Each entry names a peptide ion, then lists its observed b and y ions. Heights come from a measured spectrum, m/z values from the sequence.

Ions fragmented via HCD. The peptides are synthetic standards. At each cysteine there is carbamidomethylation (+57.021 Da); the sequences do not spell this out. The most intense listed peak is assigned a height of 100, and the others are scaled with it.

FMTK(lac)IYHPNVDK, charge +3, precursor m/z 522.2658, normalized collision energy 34
147.113 55 y1
262.140 18 y2
279.116 9 b2
286.656 5 y5²⁺
355.185 6 y6²⁺
361.208 9 y3
380.164 7 b3
475.251 9 y4
572.304 100 y5
593.317 18 y9²⁺
643.841 25 y10²⁺
709.361 30 y11²⁺
709.363 30 y6
872.426 40 y7
985.510 44 y8
1185.626 7 y9

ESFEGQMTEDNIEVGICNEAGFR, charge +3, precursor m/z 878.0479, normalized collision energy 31
175.119 31 y1
217.082 8 b2
322.187 2 y2
347.169 1 y6²⁺
364.150 5 b3
379.209 15 y3
427.185 20 y7²⁺
450.246 21 y4
483.727 4 y8²⁺
493.193 5 b4
550.214 1 b5
561.772 7 y10²⁺
579.289 19 y5
626.293 1 y11²⁺
678.273 10 b6
693.331 14 y6
739.856 1 y13²⁺
809.313 7 b7
853.362 72 y7
910.361 2 b8
912.415 1 y16²⁺
966.446 14 y8
1023.468 100 y9
1039.404 2 b9
1122.536 32 y10
1154.431 5 b10
1251.579 24 y11
1268.474 5 b11
1364.663 3 y12
1381.558 2 b12
1510.600 1 b13

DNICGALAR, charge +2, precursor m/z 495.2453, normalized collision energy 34
175.119 22 y1
230.077 67 b2
246.156 6 y2
324.168 3 y6²⁺
343.161 11 b3
359.240 8 y3
380.710 1 y7²⁺
430.277 6 y4
487.299 67 y5
647.329 100 y6
760.413 26 y7

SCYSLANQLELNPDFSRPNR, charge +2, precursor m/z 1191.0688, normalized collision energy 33
175.119 57 y1
248.070 38 b2
289.162 7 y2
386.215 33 y3
411.133 16 b3
498.165 24 b4
682.286 11 b6
776.416 100 y6
793.408 9 y13²⁺
850.429 8 y14²⁺
885.948 13 y15²⁺
924.388 10 b8
988.496 21 y8
1067.537 8 y18²⁺

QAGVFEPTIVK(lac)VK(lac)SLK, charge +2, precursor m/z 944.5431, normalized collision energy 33
147.113 19 y1
200.103 26 b2
257.124 24 b3
260.197 5 y2
347.229 14 y3
356.193 14 b4
547.345 25 y4
628.895 13 y10²⁺
646.413 12 y5
846.529 23 y6
945.598 19 y7
1058.682 5 y8
1159.730 7 y9
1256.782 100 y10
1385.825 24 y11
1532.893 28 y12
1688.983 7 y14

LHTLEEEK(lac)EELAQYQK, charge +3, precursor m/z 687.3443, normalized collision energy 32
138.089 1 y2²⁺
147.113 50 y1
251.150 48 b2
275.171 30 y2
283.650 1 y4²⁺
319.169 3 y5²⁺
352.198 42 b3
362.187 4 b6²⁺
375.711 3 y6²⁺
426.709 2 b7²⁺
438.235 71 y3
465.282 11 b4
504.753 2 y8²⁺
526.767 13 b8²⁺
566.293 55 y4
591.288 9 b9²⁺
594.325 38 b5
637.330 100 y5
655.809 16 b10²⁺
712.351 4 b11²⁺
723.367 49 b6
747.870 3 b12²⁺
750.414 54 y6
811.899 3 b13²⁺
852.410 67 b7
879.457 62 y7
893.431 4 b14²⁺
1008.500 57 y8
1052.526 29 b8
1181.568 24 b9
1208.616 6 y9
1310.611 30 b10
1423.695 1 b11
1494.732 3 b12
1785.854 1 b14